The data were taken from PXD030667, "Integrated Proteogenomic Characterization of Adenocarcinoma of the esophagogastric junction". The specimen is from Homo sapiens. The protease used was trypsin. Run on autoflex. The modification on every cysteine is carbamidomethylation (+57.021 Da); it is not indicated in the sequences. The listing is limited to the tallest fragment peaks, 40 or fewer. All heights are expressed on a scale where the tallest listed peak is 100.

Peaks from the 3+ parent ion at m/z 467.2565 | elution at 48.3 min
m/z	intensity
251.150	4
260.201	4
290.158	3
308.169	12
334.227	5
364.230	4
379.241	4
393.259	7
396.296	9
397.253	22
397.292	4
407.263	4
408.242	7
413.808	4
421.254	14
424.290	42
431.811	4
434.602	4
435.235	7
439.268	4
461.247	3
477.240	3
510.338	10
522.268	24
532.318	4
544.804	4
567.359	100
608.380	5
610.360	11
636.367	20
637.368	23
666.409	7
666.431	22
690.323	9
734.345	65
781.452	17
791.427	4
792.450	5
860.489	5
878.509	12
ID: KIS(ph)IPDVGLHLK
Chance of being right: 99%
Also possible: none
PTMs: phosphorylation on S3
Calculated monoisotopic mass: 1398.7636 Da
Precursor mass error: -11.4 ppm
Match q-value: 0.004
Organism: Homo sapiens
Residues whose order the peaks leave open: K1-I4, L11-K12
Peak identities:
internal LH 251.150
y2 260.201
internal GLH 308.169
y3-H2O 379.241
y3 397.253
internal GLHL 421.254
b4-H3PO4 424.290
precursor-H3PO4^3 434.602
y4 510.338
b4 522.268
y5 567.359
b6-H3PO4 636.367
y6 666.431
b6 734.345
y7 781.452
b8-H3PO4 792.450
y8-H2O 860.489
y8 878.509